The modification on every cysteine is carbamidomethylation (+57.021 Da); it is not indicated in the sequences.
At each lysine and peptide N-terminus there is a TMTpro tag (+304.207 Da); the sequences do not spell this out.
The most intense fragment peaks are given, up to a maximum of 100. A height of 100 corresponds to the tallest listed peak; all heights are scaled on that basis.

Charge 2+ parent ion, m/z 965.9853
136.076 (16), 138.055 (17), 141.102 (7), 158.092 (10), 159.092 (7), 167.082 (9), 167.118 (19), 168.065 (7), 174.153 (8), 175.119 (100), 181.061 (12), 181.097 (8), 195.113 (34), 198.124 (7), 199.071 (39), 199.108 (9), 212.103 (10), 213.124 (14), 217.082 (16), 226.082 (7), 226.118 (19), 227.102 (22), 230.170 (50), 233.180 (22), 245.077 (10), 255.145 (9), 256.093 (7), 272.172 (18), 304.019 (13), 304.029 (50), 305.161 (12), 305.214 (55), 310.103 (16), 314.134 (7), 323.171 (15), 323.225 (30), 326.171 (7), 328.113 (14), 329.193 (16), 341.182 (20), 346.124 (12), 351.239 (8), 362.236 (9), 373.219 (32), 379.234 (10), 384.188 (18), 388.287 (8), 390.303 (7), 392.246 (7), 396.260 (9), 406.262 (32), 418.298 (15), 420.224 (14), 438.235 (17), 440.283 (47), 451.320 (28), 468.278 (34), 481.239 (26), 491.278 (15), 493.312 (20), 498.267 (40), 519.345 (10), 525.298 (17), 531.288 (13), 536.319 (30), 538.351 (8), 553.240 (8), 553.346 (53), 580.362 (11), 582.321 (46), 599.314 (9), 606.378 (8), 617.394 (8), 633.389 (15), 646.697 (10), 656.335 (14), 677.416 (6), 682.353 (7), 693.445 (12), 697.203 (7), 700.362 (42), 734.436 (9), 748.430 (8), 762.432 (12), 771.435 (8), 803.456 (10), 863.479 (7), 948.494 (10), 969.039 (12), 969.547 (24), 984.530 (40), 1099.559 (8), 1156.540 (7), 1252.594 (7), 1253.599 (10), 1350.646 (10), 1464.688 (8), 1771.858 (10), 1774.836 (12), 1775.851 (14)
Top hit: YGGPPPGWDTTPPER [secure]
PTMs: only the fixed ones | Chemical formula: C82[13C]7H128N20[15N]2O26 | Theoretical neutral mass: 1929.9546 Da | Matched intensity: 29% | Backbone bonds with an ion: 8 of 14 | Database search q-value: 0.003 | Neutral mass: 1929.956 Da | Order not shown by the fragments: P5-D9, P12-E14
Explained peaks:
136.076 imm. Y
158.092 y_1-NH3
159.092 imm. W
175.119 y_1
212.103 internal GGP
305.214 tag ion
384.188 y_3-NH3
440.283 a_1
468.278 b_1
481.239 y_4-NH3
498.267 y_4
525.298 b_2
553.240 internal PPGWD
582.321 b_3
599.314 y_5
682.353 y_6-H2O
700.362 y_6
1252.594 y_11
1253.599 y_11 isotope

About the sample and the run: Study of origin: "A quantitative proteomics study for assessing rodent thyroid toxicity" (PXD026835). Sample: Rattus norvegicus. Experimental condition: strain: Wistar (RjHan:WI), male; material: liver; fraction: 2. Digestion: trypsin. The instrument in this experiment was Q Exactive HF; ions were fragmented by HCD.